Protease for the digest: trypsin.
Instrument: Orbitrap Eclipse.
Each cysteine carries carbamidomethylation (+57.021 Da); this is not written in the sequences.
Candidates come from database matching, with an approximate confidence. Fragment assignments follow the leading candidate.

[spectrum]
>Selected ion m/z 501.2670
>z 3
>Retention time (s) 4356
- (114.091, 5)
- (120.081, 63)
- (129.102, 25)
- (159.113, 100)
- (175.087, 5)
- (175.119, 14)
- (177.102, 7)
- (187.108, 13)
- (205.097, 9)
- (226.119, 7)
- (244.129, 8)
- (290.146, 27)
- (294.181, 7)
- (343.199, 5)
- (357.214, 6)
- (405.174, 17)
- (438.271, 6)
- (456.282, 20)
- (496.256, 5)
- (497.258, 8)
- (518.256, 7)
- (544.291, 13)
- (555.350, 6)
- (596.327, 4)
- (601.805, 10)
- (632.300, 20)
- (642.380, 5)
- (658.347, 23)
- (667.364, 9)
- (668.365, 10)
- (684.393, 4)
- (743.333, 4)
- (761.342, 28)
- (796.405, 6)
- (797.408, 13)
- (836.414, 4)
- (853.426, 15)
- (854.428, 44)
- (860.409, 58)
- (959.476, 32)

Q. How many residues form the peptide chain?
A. Number of residues: 13.

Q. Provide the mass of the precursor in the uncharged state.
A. Taking the proton mass 1.00728 off the m/z and then multiplying by 3 gives 1500.779 Da.

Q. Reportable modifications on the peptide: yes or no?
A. None to report.

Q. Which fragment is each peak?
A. a2 (159.113), y1 (175.119), b2 (187.108), internal DK (244.129), y2 (290.146), internal DKV (343.199), internal LDK (357.214), y3 (405.174), internal VLDK (456.282), y4 (518.256), y9++ (544.291), y10++ (601.805), y5 (632.300), b6 (642.380), y11++ (658.347), y6-H2O (743.333), y6 (761.342), y7 (860.409), y8 (959.476)

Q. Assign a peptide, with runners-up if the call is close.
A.
  SVLDKVVENIDDR (confidence 0.99)

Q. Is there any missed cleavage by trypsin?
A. Yes, 1: after K5.

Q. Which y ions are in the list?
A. y1, y2, y3, y4, y5, y6, y7, y8, y9, y10 and y11.

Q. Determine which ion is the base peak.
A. m/z 159.113 is due to a2, that is, the first 2 residues (SV), charge 1+, minus CO.

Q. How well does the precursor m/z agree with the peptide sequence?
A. The deviation from the calculated m/z of 501.2667 is +0.5 ppm.